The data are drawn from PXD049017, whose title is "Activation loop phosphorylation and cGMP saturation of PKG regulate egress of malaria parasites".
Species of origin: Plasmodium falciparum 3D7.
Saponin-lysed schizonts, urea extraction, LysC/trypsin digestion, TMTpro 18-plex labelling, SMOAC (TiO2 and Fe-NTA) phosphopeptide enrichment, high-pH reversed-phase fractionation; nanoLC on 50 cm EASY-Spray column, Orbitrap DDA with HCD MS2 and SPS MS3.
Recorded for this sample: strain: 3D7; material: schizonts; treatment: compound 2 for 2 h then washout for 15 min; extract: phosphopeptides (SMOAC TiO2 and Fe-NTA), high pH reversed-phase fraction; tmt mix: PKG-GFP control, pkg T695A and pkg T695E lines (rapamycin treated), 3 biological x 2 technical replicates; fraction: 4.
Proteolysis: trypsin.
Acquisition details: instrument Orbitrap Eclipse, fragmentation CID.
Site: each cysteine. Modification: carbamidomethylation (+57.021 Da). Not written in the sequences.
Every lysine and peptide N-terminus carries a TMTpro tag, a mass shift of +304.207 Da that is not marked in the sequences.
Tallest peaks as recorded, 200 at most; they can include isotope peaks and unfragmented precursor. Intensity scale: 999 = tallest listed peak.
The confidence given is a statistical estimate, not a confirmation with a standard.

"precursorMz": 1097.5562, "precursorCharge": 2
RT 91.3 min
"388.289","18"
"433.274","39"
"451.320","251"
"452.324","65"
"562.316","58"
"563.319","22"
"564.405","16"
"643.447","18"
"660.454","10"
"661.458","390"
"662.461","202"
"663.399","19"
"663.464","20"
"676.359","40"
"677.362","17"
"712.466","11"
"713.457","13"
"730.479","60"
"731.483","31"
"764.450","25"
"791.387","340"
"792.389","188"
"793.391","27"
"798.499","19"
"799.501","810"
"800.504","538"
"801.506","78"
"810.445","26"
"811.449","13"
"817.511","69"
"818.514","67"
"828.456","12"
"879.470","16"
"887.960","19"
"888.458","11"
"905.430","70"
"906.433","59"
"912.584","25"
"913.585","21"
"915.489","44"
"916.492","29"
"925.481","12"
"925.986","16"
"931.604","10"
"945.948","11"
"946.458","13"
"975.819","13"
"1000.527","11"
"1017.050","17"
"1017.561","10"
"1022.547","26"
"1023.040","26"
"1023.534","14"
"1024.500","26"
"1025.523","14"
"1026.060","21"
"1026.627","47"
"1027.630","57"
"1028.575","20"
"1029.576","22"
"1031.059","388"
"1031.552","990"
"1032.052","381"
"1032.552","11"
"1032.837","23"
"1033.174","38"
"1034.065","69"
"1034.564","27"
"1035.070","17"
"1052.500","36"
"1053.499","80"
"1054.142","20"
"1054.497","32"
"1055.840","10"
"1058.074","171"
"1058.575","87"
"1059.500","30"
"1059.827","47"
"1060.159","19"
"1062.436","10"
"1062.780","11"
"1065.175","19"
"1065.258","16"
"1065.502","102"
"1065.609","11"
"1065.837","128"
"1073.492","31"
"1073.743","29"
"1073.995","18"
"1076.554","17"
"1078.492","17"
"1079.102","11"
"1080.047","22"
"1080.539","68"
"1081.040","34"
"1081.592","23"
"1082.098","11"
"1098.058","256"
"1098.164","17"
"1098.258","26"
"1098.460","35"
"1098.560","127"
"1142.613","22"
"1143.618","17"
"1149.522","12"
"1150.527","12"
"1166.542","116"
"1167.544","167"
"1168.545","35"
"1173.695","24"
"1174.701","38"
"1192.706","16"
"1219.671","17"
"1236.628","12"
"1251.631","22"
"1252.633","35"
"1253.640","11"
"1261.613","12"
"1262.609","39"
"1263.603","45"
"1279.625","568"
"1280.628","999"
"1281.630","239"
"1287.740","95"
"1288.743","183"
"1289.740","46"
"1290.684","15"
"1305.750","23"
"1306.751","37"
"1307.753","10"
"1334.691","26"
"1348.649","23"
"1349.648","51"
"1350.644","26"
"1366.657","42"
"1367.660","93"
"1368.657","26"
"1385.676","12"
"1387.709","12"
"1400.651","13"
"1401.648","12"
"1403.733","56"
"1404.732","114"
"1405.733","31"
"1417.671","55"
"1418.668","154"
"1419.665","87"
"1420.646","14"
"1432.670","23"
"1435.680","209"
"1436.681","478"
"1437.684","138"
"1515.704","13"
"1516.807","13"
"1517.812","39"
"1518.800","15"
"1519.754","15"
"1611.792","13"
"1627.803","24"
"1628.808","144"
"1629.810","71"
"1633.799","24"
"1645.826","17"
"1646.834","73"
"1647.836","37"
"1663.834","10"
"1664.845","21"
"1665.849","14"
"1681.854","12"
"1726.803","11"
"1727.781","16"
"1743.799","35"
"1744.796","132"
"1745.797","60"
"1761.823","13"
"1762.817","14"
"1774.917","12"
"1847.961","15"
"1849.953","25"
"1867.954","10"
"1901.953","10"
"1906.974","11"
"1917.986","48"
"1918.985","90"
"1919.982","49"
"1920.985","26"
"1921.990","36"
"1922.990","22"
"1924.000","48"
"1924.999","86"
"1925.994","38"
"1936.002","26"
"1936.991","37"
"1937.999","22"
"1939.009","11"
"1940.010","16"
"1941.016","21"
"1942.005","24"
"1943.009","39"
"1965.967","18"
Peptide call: QENDNFNISS(+79.97)PLK (0.99)
Chemical formula: C80[13C]14H151N20[15N]4O33P; Calculated mass: 2193.0964 Da; Precursor error: +0.7 ppm; Intensity explained: 27%; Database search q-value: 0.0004; Protein: NE-rich protein (PF3D7_0723800, Q8IBL5); Organism: Plasmodium falciparum; Residues whose order the peaks leave open: none
Fragment assignments:
y1 451.320
y2 564.405
y3 661.458
y4 828.456
y5 915.489
y6 1028.575
y7 1142.613
y9 1403.733
b1 433.274
b2 562.316
b3 676.359
b4 791.387
b5 905.430
b6 1052.500
b7 1166.542
b8 1279.625
b9 1366.657
b12 1743.799
y3-H2O 643.447
y4-H3PO4 730.479
y4-H2O 810.445
y5-H3PO4 817.511
y9-H3PO4 1305.750
b7-NH3 1149.522
b8-H2O 1261.613
b8-NH3 1262.609
b9-H2O 1348.649
b10-H3PO4 1435.680
b12-H3PO4 1645.826
a6 1024.500
a8 1251.631
y1 iso1 452.324
b2 iso1 563.319
y3 iso1 662.461
y3 iso2 663.464
b3 iso1 677.362
y4-H3PO4 iso1 731.483
b4 iso1 792.389
b4 iso2 793.391
y4-H2O iso1 811.449
y5-H3PO4 iso1 818.514
b5 iso1 906.433
y5 iso1 916.492
y6 iso1 1029.576
y7 iso1 1143.618
b7-NH3 iso1 1150.527
b7 iso1 1167.544
b7 iso2 1168.545
b8-NH3 iso1 1263.603